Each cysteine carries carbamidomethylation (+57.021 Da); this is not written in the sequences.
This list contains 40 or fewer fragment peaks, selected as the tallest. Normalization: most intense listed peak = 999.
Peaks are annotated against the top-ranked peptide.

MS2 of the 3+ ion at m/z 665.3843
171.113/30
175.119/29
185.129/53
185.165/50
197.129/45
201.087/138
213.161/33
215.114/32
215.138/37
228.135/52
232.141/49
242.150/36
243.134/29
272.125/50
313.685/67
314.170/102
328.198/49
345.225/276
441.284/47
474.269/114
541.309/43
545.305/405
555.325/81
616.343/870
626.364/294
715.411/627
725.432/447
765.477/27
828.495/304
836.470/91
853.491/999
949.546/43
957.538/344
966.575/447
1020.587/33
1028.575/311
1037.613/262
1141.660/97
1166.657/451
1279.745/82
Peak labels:
m/z 853.491: b9
m/z 616.343: y6
m/z 715.411: y7
m/z 1166.657: b12
m/z 725.432: b8
m/z 966.575: b10
m/z 545.305: y5
m/z 957.538: y9
m/z 1028.575: y10
m/z 828.495: y8
m/z 626.364: b7
m/z 345.225: y3
m/z 1037.613: b11
m/z 201.087: int. AE
m/z 474.269: y4
m/z 314.170: int. IAE
m/z 1141.660: y11
m/z 836.470: b9-NH3
m/z 1279.745: b13
m/z 555.325: b6
m/z 313.685: b7^2
m/z 185.129: int. AL
m/z 228.135: int. LN
m/z 185.165: int. LV-CO
m/z 272.125: int. AAE
m/z 232.141: y2
m/z 328.198: b4
m/z 441.284: b5
m/z 949.546: b10-NH3
m/z 215.138: int. EL-CO
m/z 242.150: int. QI
m/z 1020.587: b11-NH3
m/z 213.161: int. LV
m/z 215.114: y2-NH3
m/z 171.113: int. AV
m/z 243.134: int. EL
Top hit: KGAALNAVQIAELVAAELRG
Posterior probability: 99%
Modifications: none; Chemical formula: C87H152N26O27; Mass error: -0.5 ppm; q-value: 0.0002; Source protein: Aspartate-semialdehyde dehydrogenase (asd2, A0ABY3Z7M0); Protein positions: 324-343; Taxon: Streptomyces rimosus; Residues the ladder does not order: K1-A4, R19-G20

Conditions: This one is from Streptomyces rimosus subsp. rimosus. Sample details: material: cells. Proteins were cut into peptides with trypsin. MS used: Q Exactive HF. Fragment m/z values are singly charged equivalents where a charge could be assigned, and as recorded otherwise.